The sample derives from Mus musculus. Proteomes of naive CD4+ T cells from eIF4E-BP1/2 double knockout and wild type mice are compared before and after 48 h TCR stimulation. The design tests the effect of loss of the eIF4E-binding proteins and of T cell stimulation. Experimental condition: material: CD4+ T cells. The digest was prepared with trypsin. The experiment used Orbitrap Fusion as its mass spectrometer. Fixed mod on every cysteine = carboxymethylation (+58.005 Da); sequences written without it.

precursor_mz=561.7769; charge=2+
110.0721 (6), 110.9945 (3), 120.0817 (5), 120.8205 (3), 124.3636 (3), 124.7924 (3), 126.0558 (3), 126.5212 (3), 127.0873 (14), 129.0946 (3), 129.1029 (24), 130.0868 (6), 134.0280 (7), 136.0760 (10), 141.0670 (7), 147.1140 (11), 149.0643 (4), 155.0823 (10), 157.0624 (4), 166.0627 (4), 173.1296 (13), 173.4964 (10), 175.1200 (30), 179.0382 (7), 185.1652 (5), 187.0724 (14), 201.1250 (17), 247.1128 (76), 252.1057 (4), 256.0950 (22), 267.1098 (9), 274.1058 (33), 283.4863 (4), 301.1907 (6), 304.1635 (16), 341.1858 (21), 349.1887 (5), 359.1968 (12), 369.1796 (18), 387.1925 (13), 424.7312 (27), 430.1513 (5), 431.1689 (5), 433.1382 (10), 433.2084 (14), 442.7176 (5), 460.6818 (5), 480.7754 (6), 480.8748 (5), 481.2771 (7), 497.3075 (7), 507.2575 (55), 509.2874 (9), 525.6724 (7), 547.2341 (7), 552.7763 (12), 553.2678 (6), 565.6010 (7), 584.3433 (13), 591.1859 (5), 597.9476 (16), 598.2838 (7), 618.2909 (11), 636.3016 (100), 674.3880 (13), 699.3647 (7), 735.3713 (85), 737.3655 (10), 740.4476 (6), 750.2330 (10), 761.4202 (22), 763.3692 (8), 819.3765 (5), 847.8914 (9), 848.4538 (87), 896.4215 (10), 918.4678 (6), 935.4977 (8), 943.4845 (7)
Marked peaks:
- 175.12: y1
- 304.16: y2
- 433.21: y3
- 674.39: y5
- 761.42: y6
- 848.45: y7
- 424.73: y7++
- 481.28: y8++
- 134.03: a1
- 247.11: a2
- 552.78: precursor-H2O++
- 553.27: precursor-NH3++
Best hit: CLSSLKEER (confidence 98%)
Modified residues: only the fixed ones
Formula: C45H79N13O18S
Cleavages seen: 7 of 8
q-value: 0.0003
Organism: Mus musculus
Residues whose order the peaks leave open: L5-K6
Probable second peptide in the scan: ADSLVEGTSSR [z=2] - b2 187.07, b3 274.11, b4 387.19, y5 507.26, y6 636.30, y7 735.37